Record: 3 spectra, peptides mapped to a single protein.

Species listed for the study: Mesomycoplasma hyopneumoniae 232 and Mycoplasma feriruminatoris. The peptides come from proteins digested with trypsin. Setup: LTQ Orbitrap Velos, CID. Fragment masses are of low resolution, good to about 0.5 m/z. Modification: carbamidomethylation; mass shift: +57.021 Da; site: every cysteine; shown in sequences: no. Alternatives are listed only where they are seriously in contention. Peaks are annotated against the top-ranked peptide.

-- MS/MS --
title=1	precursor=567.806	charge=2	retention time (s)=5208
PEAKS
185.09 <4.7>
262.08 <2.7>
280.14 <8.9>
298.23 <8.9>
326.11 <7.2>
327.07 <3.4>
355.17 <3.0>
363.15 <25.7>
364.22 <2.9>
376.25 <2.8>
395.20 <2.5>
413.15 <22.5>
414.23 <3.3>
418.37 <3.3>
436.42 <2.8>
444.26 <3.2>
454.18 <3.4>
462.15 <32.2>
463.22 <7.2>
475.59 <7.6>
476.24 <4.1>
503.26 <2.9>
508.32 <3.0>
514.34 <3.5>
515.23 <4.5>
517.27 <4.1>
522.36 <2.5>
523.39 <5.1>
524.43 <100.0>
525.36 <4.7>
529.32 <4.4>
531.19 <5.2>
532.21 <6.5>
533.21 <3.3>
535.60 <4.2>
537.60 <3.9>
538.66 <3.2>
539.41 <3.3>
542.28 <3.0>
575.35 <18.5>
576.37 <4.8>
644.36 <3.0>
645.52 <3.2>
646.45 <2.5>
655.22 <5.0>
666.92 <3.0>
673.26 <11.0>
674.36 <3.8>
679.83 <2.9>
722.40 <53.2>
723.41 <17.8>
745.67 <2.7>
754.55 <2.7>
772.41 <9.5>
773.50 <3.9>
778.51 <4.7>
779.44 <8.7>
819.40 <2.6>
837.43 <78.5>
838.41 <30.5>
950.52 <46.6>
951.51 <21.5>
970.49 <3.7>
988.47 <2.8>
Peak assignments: 524.43 is y9++, 837.43 is y7, 722.40 is y6, 950.52 is y8, 462.15 is y4, 838.41 is y7 iso1, 363.15 is y3, 413.15 is b4, 951.51 is y8 iso1, 575.35 is y5, 723.41 is y6 iso1, 673.26 is b6, 772.41 is b7, 298.23 is b3, 280.14 is b3-H2O, 463.22 is y4 iso1, 576.37 is y5 iso1, 185.09 is b2, 773.50 is b7 iso1, 674.36 is b6 iso1, 970.49 is b9-H2O, 414.23 is b4 iso1, 444.26 is y4-H2O, 542.28 is b5-H2O, 364.22 is y3 iso1, 988.47 is b9, 262.08 is y2, 819.40 is y7-H2O, 395.20 is b4-H2O
Sequence: SPLDFLVTDK
P(correct): 0.99

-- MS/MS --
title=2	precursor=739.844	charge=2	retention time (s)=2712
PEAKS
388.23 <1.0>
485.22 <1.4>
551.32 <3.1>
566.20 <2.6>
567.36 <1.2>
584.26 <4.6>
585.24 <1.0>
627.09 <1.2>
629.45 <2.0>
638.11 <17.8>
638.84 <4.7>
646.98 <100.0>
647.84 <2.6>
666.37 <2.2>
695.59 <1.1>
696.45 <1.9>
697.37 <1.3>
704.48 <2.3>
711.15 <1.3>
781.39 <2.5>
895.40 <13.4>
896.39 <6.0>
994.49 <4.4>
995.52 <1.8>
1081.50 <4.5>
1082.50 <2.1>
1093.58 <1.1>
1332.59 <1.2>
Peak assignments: 646.98 is y12++, 638.11 is y12-H2O++, 895.40 is y8, 896.39 is y8 iso1, 584.26 is b6, 1081.50 is y10, 994.49 is y9, 551.32 is y5, 566.20 is b6-H2O, 781.39 is y7, 704.48 is y13++, 666.37 is y6, 1082.50 is y10 iso1, 995.52 is y9 iso1, 485.22 is b5, 1332.59 is b13, 585.24 is b6 iso1, 388.23 is y4
Sequence: ADPNSVNDDYGAIK
P(correct): 0.99

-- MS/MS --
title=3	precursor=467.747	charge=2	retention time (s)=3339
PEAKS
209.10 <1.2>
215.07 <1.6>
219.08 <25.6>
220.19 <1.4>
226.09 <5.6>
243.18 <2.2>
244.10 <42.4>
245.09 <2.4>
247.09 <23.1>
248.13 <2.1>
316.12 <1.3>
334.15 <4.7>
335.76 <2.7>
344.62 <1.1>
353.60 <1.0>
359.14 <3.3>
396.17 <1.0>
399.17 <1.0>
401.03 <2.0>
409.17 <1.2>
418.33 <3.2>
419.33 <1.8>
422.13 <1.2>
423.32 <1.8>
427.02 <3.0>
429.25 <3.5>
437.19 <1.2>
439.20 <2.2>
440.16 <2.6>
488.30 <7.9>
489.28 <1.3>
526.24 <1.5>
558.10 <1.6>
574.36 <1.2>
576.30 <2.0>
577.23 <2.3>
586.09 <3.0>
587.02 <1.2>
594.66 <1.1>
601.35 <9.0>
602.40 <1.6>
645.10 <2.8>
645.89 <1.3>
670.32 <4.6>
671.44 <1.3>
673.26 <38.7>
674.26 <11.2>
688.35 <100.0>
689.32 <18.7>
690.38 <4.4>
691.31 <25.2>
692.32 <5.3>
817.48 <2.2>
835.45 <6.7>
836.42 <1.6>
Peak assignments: 688.35 is y6, 244.10 is y2, 673.26 is b6-H2O, 219.08 is a2, 691.31 is b6, 247.09 is b2, 689.32 is y6 iso1, 674.26 is b6-H2O iso1, 601.35 is y5, 488.30 is y4, 835.45 is y7, 226.09 is y2-H2O, 692.32 is b6 iso1, 334.15 is b3, 670.32 is y6-H2O, 429.25 is b4-H2O, 359.14 is y3, 418.33 is y7++, 817.48 is y7-H2O, 836.42 is y7 iso1, 602.40 is y5 iso1, 671.44 is y6-H2O iso1, 489.28 is y4 iso1
Sequence: VFSLEDPK
P(correct): 0.99

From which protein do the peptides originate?
DUF31 domain-containing protein (mhp244, Q601F8, Mesomycoplasma hyopneumoniae).

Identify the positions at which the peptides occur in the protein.
ADPNSVNDDYGAIK (175-188), SPLDFLVTDK (787-796), VFSLEDPK (951-958).

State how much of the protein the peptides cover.
32 of its 983 residues (3%).